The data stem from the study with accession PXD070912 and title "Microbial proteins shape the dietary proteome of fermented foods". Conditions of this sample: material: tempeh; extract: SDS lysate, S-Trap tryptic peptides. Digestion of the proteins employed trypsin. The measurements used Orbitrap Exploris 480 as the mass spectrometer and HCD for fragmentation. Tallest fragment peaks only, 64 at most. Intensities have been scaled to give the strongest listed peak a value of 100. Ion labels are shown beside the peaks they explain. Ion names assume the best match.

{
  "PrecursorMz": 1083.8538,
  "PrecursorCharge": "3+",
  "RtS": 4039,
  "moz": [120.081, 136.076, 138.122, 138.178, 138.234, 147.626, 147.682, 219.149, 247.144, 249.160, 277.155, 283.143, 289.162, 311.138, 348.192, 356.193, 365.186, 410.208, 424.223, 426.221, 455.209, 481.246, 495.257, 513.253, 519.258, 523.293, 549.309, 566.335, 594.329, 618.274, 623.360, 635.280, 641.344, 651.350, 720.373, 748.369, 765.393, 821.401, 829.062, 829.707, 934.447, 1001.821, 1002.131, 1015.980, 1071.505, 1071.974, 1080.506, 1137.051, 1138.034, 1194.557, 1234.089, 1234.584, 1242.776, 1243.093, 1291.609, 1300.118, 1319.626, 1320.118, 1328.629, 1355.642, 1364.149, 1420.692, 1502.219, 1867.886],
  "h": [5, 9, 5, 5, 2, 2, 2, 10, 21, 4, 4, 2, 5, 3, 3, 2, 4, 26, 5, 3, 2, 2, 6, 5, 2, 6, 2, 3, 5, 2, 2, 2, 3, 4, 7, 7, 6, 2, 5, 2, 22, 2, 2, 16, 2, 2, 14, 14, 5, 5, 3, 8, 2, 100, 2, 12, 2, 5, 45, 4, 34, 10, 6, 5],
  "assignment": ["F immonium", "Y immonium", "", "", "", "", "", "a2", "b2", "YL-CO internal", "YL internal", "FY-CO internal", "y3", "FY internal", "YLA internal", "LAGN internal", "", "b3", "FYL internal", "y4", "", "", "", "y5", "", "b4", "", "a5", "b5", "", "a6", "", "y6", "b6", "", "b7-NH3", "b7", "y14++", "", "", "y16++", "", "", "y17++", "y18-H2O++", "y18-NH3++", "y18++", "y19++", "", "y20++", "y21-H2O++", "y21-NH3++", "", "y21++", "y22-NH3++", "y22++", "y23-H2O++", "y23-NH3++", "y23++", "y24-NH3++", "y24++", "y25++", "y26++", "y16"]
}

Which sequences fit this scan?
VFYLAGNPDIEYPETMQQQQQQKSHGGR (confidence 99%)